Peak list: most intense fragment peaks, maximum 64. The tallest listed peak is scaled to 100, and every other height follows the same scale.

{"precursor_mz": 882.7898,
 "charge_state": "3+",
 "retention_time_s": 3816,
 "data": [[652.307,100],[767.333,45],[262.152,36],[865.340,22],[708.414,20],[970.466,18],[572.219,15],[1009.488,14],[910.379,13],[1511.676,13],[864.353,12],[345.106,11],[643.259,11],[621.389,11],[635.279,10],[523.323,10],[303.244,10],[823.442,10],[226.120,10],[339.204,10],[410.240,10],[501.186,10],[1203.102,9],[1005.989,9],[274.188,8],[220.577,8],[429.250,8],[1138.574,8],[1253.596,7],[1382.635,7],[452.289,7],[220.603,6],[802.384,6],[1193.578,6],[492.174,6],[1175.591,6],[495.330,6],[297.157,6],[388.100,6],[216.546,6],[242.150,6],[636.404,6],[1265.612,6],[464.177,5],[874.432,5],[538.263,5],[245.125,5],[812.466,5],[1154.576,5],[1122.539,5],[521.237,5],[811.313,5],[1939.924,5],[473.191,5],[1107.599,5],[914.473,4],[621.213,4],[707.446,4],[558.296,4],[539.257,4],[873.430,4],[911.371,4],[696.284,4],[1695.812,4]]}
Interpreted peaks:
mz,ion
274.188,y(2)
621.389,y(5)
708.414,y(6)
823.442,y(7)
1138.574,y(9)
1253.596,y(10)
1382.635,y(11)
1511.676,y(12)
1695.812,y(13)
1939.924,y(15)
970.466,y(15)²⁺
1005.989,y(16)²⁺
1175.591,y(19)²⁺
297.157,b(3)
410.240,b(4)
523.323,b(5)
636.404,b(6)
707.446,b(7)
495.330,a(5)
339.204,int PQL
429.250,int PFK[Propionyl]
452.289,int PQLL
558.296,int PFK[Propionyl]E
Peptide: APQLLIAPFK[Propionyl]EEDEWDSPHIVR [0.85]
Formula: C122H184N30O36 | Theoretical neutral mass: 2645.3490 Da | Mass error: -0.5 ppm | Cleavages seen: 14 of 21 | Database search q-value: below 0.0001 | Taxon: Homo sapiens | Observed mass: 2645.348 Da | Residues the ladder does not order: A1-Q3, P8-F9, E14-W15, P18-I20, V21-R22

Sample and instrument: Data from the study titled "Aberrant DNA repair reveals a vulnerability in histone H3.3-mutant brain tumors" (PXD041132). Taxon: Homo sapiens. Total extracts run on SDS-PAGE; histone and SNAP-H3.3 bands excised, propionylated, trypsin digested, C8 StageTip cleaned; C18 nanoLC 50-min gradient, Q Exactive HF DDA top10. Sample conditions: strain: U2OS; material: cells (histone gel bands from total extract). The protein sample was treated with trypsin for digestion. Fragmentation: HCD; instrument: Q Exactive HF.